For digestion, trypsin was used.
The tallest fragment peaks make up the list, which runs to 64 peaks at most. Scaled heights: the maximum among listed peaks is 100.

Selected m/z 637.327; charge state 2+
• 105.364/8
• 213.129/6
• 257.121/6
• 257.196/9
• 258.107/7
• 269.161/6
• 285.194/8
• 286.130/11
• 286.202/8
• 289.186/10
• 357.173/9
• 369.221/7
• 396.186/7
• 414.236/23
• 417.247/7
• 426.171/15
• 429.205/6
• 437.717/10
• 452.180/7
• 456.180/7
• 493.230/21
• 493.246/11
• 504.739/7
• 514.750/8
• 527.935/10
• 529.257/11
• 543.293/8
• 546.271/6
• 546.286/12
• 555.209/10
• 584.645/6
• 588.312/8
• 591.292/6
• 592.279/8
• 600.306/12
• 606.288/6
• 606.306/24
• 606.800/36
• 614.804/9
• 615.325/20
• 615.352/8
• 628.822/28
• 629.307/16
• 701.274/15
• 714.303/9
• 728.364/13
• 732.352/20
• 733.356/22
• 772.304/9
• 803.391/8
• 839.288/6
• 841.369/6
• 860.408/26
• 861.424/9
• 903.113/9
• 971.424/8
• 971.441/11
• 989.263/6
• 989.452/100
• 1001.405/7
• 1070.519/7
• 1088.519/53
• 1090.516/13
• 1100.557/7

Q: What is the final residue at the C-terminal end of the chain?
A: Lysine [K].

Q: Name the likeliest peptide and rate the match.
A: {"(cam)-KVEGAGEEQAAK": "strong, 90%"}

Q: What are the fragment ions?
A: 257.20 -> a2, 258.11 -> internal EQ, 285.19 -> b2, 289.19 -> y3, 414.24 -> b3, 417.25 -> y4, 429.21 -> b8^2, 493.23 -> b9^2, 529.26 -> y5-NH3, 546.29 -> y5, 728.36 -> b7, 732.35 -> y7, 803.39 -> y8, 860.41 -> y9, 971.44 -> y10-H2O, 989.45 -> y10, 1070.52 -> y11-H2O, 1088.52 -> y11